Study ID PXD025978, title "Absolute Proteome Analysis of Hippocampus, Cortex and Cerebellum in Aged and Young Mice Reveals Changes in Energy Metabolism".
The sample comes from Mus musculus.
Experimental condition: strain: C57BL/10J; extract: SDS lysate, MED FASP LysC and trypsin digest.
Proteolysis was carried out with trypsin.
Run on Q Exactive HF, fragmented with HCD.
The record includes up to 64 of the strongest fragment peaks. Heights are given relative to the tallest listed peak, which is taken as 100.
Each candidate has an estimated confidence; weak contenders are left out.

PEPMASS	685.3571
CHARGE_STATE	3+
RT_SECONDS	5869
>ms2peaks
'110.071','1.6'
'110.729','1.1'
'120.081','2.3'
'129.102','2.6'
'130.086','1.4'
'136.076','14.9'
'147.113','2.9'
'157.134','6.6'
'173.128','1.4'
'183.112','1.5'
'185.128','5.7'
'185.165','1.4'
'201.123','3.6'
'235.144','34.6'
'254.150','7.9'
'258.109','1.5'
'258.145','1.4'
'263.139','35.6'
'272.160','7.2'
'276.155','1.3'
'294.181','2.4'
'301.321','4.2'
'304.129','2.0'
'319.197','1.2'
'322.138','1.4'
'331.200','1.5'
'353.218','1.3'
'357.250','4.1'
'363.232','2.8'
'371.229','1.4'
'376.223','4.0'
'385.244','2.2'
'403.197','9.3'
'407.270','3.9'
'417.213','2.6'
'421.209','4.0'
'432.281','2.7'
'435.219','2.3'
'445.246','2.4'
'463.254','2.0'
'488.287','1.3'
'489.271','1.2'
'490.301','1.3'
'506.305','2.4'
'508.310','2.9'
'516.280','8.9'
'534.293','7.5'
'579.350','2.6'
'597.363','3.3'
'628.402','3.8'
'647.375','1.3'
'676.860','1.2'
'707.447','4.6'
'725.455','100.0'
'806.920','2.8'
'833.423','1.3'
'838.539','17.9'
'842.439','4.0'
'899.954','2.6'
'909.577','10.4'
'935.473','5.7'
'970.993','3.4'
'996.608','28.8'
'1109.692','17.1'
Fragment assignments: 147.113 = y1, 276.155 = y2, 806.920 = y14^2, 842.439 = y15^2, 899.954 = y16^2, 935.473 = y17^2, 970.993 = y18^2, 185.128 = b2, 129.102 = y1-H2O, 130.086 = y1-NH3, 258.145 = y2-H2O, 157.134 = a2, 120.081 = Imm-F
Assignment: LAADAGTFLSRAVQFTEEK - 0.90
Chemical formula: C91H144N24O30
Theoretical neutral mass: 2053.0480 Da
Precursor mass error: +0.7 ppm
Intensity explained: 10%
Species: Mus musculus
Measured neutral mass: 2053.049 Da